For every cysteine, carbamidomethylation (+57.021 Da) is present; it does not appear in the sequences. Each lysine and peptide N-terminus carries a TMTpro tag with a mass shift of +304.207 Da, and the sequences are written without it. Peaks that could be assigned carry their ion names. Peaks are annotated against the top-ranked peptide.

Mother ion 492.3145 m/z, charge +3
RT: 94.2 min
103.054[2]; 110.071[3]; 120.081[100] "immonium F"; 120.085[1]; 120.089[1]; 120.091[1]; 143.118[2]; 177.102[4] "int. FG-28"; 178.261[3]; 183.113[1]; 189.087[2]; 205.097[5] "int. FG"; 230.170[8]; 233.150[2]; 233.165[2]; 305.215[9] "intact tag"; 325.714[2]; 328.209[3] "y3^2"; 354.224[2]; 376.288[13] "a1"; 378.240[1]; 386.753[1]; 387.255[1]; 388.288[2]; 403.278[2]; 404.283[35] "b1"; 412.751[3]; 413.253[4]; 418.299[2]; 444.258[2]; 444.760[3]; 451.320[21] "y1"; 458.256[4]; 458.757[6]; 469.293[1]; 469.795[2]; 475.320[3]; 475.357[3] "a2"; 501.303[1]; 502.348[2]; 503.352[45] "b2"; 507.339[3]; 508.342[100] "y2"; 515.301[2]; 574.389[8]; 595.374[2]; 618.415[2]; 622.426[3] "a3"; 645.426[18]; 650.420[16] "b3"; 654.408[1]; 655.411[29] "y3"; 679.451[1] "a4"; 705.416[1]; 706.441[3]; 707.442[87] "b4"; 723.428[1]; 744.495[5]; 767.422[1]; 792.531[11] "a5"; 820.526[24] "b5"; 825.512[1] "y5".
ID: VVFGLFGK [0.99]
Mods: only the fixed ones | Precursor mass error: +0.8 ppm | Explained intensity: 81% | Bond coverage: 7 of 7 | Source protein: Peptidyl-prolyl cis-trans isomerase B (Ppib, P24369) | Taxon: Mus musculus | Observed mass: 1473.922 Da | Residues the ladder does not order: none

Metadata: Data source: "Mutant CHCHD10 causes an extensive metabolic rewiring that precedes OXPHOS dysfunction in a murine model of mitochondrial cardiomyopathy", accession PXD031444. The sample was sourced from Mus musculus. Experimental condition: material: heart. The digest was prepared with trypsin. Instrument and fragmentation method: Orbitrap Fusion Lumos, HCD.